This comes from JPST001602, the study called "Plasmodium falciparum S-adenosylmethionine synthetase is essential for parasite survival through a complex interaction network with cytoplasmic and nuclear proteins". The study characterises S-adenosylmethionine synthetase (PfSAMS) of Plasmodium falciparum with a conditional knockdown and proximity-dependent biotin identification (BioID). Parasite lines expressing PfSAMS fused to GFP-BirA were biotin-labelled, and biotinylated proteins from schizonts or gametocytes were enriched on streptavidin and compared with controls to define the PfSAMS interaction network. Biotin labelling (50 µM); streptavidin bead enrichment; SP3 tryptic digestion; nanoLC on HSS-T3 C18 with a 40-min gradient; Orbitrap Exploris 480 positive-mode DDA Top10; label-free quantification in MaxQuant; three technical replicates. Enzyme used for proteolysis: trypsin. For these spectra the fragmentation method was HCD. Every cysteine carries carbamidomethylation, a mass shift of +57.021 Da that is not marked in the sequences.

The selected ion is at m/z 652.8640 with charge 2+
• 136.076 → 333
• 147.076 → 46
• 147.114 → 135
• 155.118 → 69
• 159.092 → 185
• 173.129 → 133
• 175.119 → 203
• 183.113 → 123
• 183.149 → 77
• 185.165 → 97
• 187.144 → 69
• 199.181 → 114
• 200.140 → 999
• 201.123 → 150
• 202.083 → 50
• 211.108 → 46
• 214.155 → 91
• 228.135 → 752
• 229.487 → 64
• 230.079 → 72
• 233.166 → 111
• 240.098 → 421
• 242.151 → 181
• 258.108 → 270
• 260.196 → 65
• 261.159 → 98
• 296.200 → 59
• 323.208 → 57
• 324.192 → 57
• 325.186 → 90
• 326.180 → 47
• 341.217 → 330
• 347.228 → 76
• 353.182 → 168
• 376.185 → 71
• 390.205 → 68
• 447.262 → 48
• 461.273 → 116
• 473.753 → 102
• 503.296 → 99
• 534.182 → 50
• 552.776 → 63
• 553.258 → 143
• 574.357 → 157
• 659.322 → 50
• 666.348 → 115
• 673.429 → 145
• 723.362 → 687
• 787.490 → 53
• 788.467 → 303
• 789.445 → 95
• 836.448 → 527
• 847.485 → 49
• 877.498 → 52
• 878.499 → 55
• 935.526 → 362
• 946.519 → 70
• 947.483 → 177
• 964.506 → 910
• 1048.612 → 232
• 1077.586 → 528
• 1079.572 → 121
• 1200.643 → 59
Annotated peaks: 175.119 (y1), 553.258 (y4), 666.348 (y5), 723.362 (y6), 836.448 (y7), 964.506 (y8), 1077.586 (y9), 228.135 (b2), 341.217 (b3), 947.483 (y8-NH3), 211.108 (b2-NH3), 323.208 (b3-H2O), 324.192 (b3-NH3), 200.140 (a2), 214.155 (int IQ-CO), 242.151 (int IQ)
Candidate: NLIQLGLCAFR
Assignment confidence: almost certain, 99%
PTMs: only the fixed ones
Chemical formula: C58H97N17O15S
Mass error: +4.9 ppm
Bonds covered: 7 of 10
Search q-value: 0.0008
Order not shown by the fragments: N1-L2, C8-F10